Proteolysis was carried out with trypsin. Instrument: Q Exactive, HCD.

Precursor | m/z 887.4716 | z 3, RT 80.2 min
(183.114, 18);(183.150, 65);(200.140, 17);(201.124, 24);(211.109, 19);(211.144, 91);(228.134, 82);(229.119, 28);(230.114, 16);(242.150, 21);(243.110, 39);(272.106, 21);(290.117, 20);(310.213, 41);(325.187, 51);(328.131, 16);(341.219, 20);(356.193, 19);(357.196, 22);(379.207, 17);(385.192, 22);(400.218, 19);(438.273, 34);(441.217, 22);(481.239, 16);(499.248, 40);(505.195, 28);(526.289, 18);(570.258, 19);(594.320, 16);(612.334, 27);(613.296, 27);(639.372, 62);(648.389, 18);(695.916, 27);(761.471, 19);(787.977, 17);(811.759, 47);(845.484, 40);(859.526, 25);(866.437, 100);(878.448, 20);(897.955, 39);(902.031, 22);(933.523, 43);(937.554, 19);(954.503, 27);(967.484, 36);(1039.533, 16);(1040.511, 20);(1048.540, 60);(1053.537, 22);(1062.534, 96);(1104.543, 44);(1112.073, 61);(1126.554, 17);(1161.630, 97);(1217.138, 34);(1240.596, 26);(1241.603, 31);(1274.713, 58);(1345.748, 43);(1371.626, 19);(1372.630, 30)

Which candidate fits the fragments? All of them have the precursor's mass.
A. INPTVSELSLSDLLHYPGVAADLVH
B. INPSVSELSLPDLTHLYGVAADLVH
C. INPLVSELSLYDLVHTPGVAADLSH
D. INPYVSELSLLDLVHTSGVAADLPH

Choice C (INPLVSELSLYDLVHTPGVAADLSH).

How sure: 0.99
Fragment assignments:
a2 200.140
b2-NH3 211.109
b2 228.134
internal-VAA 242.150
y2 243.110
internal-PLV 310.213
b3 325.187
y3 356.193
y8++ 385.192
b4 438.273
internal-PLVSE 526.289
y6 613.296
internal-PLVSEL 639.372
y23+++ 811.759
y9 866.437
y17++ 897.955
y18++ 954.503
y10 967.484
y20-H2O++ 1053.537
y20++ 1062.534
y11 1104.543
y21++ 1112.073
y23++ 1217.138